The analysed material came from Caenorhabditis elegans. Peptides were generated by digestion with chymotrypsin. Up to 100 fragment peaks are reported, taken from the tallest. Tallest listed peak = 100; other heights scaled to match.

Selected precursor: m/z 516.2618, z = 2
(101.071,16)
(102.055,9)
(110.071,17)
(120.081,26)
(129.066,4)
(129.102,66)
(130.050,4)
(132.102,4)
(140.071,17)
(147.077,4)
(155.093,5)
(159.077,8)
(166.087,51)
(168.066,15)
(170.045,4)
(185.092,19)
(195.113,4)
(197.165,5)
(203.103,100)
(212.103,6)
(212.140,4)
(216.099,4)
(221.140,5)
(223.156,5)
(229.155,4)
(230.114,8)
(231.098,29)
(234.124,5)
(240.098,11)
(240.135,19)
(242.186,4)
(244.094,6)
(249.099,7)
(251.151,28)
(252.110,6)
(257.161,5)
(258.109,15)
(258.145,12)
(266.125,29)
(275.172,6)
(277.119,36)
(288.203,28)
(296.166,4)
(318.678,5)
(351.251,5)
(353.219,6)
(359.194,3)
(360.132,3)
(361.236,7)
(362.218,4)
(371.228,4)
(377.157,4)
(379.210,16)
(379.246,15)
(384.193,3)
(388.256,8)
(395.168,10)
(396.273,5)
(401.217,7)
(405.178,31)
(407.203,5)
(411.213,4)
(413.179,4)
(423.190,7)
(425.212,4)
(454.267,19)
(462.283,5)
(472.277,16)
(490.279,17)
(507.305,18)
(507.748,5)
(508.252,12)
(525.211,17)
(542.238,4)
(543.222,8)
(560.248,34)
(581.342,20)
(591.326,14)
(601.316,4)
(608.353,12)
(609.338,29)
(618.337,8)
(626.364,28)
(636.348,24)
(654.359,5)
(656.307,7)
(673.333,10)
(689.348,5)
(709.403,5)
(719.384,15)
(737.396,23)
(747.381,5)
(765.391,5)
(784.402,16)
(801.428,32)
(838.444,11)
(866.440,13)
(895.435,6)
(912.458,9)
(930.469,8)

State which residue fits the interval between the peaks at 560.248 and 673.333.
For a gap of 113.085, the match is leucine or isoleucine (L/I), with residue mass 113.084.

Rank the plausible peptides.
TEKLHQEF - 99%

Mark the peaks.
y1+ at 166.09, y3+ at 423.19, y4+ at 560.25, y5+ at 673.33, y6+ at 801.43, y6++ at 401.22, y7+ at 930.47, b2+ at 231.10, b3+ at 359.19, b4+ at 472.28, b5+ at 609.34, b6+ at 737.40, b7+ at 866.44, y2-H2O+ at 277.12, y3-H2O+ at 405.18, y4-H2O+ at 542.24, y4-NH3+ at 543.22, y5-NH3+ at 656.31, y6-NH3+ at 784.40, y7-H2O+ at 912.46, b4-H2O+ at 454.27, b5-H2O+ at 591.33, b5-H2O++ at 296.17, b6-H2O+ at 719.38, b7-NH3++ at 425.21, a2+ at 203.10, a5+ at 581.34, a6+ at 709.40, a7+ at 838.44, precursor-NH3++ at 507.75, int. LH-CO at 223.16, int. QE-CO at 230.11, int. QE-H2O at 240.10, int. EK-H2O at 240.14, int. KL at 242.19, int. LH at 251.15, int. QE at 258.11, int. EK at 258.15, int. HQ at 266.13, int. EKL-H2O at 353.22, int. EKL at 371.23, int. HQE-H2O at 377.16, int. LHQ at 379.21, int. KLH at 379.25, int. HQE at 395.17, int. KLHQ at 507.31, int. LHQE at 508.25, imm(Q) at 101.07, imm(E) at 102.06, imm(H) at 110.07, imm(F) at 120.08

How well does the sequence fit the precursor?
Error +0.7 ppm vs. calculated m/z 516.2615.

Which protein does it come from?
MYND-type domain-containing protein (bra-2, O01918), residues 86 to 93 (other genes whose proteins hold it: 1).